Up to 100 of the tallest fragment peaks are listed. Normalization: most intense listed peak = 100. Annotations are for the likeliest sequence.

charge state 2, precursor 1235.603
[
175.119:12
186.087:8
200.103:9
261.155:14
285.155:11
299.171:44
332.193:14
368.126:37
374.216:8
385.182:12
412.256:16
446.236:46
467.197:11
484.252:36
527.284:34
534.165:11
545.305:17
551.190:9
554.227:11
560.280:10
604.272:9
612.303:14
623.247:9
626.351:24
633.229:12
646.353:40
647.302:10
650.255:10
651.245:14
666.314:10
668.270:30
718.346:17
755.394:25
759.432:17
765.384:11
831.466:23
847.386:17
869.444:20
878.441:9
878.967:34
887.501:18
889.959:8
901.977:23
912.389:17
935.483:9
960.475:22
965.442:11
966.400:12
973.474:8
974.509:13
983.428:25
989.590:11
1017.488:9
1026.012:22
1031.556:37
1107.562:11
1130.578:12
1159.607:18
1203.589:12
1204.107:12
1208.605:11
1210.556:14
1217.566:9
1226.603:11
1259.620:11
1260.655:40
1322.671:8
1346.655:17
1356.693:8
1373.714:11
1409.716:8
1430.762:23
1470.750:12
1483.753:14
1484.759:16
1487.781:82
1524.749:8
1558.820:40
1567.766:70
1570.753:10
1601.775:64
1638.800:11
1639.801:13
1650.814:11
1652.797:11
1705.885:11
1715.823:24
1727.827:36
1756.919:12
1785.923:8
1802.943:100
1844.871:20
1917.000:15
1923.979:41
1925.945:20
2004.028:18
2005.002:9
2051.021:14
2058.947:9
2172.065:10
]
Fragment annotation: 175.12 (y1 +R) | 374.22 (y3 +AQ) | 560.28 (y5 +GE) | 718.35 (y7 +AS) | 847.39 (y8 +E) | 960.48 (y9 +L) | 1130.58 (y11 +GI) | 1259.62 (y12 +E) | 1346.66 (y13 +S) | 1601.78 (y16 +PSA) | 1715.82 (y17 +N) | 1844.87 (y18 +E) | 2058.95 (y20 +DV) | 2172.07 (y21 +L) | 299.17 (b2 +(+57.02)-IQ) | 412.26 (b3 +L) | 527.28 (b4 +D) | 626.35 (b5 +V) | 755.39 (b6 +E) | 869.44 (b7 +N) | 1925.95 (y19-H2O) | 1226.60 (parent-H2O^2)
ID: (+57.02)-IQLDVENPSASEGILEASGEAQR (75%)
Observed mass: 2469.191 Da

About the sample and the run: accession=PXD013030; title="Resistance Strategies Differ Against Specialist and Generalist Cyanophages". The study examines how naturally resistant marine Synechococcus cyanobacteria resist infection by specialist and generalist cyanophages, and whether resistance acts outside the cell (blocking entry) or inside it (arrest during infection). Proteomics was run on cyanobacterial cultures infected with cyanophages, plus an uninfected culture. Conditions of this sample: organism: Synechococcus; treatment: cyanophage infection. The digest was prepared with trypsin. The peptide ions were fragmented by HCD; the mass spectrometer was Q Exactive.